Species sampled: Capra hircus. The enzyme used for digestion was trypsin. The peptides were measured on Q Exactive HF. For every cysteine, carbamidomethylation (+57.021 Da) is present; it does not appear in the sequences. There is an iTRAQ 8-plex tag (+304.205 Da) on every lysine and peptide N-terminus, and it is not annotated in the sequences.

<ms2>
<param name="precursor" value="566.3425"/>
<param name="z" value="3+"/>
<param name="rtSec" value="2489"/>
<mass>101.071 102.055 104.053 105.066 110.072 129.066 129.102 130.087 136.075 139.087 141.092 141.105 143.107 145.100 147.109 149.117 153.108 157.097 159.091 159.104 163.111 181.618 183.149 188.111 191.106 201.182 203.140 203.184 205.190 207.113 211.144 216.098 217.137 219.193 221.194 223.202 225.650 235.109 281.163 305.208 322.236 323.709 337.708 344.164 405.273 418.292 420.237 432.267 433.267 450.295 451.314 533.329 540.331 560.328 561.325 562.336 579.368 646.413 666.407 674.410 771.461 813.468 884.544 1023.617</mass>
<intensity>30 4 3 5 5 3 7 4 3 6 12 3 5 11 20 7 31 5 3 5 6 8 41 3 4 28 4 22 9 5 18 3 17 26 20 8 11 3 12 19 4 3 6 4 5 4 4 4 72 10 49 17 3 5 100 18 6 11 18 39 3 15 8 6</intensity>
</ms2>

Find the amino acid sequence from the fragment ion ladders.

The precursor m/z of 566.3425 at charge 3+ translates to a neutral mass of 1696.006 Da.

y ladder as read from the C-terminus, with water plus a proton (19.018) as the base:
y1 451.314: +432.296 = K(+304.21)
y2 579.368: +128.054 = Q
y3 666.407: +87.039 = S
y4 813.468: +147.061 = F
y6 1023.617: +210.149 = a mass that would fit L/I + P
Step from the last y ion to MH+: 673.40 = residues not identified by this step

Stepping through the b ions from the N-terminus, beginning from a proton (1.007):
b1 433.267: +432.260 = Q with the terminal +304.21
b2 561.325: +128.058 = Q
b3 674.410: +113.085 = L/I
b4 771.461: +97.051 = P
b5 884.544: +113.083 = L/I

It matches QQIPIFSQK, which is 1696.013 Da by calculation. The ladders do not distinguish L from I.

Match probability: 0.99
Identified fragments: 451.31 y1 +K; 579.37 y2 +Q; 666.41 y3 +S; 813.47 y4 +F; 1023.62 y6 +PI; 433.27 b1 +Q; 561.33 b2 +Q; 674.41 b3 +I; 771.46 b4 +P; 884.54 b5 +I; 405.27 a1; 533.33 a2; 646.41 a3; 183.15 IP-CO internal; 211.14 IP internal; 216.10 SQ internal; 101.07 Imm-Q; 305.21 whole tag